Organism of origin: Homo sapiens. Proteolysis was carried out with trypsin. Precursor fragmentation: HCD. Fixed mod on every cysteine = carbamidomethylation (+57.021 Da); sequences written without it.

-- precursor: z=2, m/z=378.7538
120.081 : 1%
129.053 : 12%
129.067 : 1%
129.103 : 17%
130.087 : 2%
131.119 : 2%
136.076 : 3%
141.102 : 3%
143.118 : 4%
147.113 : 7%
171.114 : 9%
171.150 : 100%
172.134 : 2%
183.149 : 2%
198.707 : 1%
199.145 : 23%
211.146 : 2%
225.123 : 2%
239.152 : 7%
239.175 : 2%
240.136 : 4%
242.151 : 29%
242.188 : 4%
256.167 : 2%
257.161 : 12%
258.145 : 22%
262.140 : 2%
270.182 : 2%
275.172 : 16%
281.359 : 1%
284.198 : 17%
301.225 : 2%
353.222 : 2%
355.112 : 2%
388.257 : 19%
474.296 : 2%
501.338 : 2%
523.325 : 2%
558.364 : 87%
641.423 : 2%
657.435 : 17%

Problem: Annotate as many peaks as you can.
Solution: y1-H2O 129.103 | y1-NH3 130.087 | int(GI-CO) 143.118 | y1 147.113 | int(GI) 171.114 | a2 171.150 | b2 199.145 | int(LQ) 242.151 | b3 256.167 | y2-H2O 257.161 | y2-NH3 258.145 | int(VGI) 270.182 | y2 275.172 | int(GIL) 284.198 | y3 388.257 | y4 501.338 | y5 558.364 | y6 657.435

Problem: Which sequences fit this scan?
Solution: VVGILQK, very high

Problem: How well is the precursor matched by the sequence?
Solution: The theoretical value, m/z 378.7525, yields a relative error of +3.3 ppm.

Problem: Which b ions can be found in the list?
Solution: b2 and b3.

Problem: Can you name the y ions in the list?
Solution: y1, y2, y3, y4, y5 and y6.

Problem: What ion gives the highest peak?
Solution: m/z 171.150 represents a2, namely the first 2 residues (VV), charge 1+, minus CO.